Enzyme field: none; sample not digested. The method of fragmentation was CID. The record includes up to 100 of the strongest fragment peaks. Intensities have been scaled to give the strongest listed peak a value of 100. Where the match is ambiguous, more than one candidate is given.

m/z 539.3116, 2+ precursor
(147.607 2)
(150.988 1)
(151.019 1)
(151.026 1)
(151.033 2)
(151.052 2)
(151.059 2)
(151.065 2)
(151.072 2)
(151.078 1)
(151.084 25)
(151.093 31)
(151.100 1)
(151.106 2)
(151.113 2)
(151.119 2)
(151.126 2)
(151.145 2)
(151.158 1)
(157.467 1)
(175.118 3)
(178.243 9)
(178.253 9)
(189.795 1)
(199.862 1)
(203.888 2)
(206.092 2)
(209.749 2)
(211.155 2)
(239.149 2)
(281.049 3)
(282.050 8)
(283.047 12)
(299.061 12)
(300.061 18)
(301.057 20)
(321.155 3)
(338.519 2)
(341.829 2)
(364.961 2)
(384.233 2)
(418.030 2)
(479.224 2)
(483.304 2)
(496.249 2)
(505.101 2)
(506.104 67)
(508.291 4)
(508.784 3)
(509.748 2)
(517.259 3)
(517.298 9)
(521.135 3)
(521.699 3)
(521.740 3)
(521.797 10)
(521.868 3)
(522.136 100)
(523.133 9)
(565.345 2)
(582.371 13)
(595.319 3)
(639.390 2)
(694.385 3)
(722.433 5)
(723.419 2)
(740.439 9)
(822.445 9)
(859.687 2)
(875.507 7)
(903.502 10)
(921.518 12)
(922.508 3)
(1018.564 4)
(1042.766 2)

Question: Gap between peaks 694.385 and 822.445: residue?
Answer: The peaks are 128.060 apart, matching glutamine (Q) with residue mass 128.059.

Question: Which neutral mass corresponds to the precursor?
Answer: 1076.609 Da = 2 × (m/z − 1.00728).

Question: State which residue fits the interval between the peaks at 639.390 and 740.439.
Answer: The gap is 101.049, which matches threonine (T), residue mass 101.048.

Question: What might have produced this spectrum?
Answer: RVQVVGTYR, 0.99

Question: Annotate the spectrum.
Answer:
mz,ion
582.371,b5
921.518,y8
903.502,b8
822.445,y7
740.439,b7
875.507,a8
722.433,b7-H2O
321.155,y2-NH3
694.385,y6
595.319,y5
175.118,y1
496.249,y4
723.419,b7-NH3
384.233,b3
639.390,b6
483.304,b4
479.224,y4-NH3
239.149,b2-NH3
565.345,b5-NH3

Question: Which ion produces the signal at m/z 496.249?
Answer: m/z 496.249 is identified as y4, representing the last 4 residues (GTYR), charge 1+.

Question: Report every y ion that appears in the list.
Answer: y1, y4, y5, y6, y7 and y8.

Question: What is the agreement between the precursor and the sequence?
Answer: By calculation the m/z is 539.3118, which means an error of -0.4 ppm.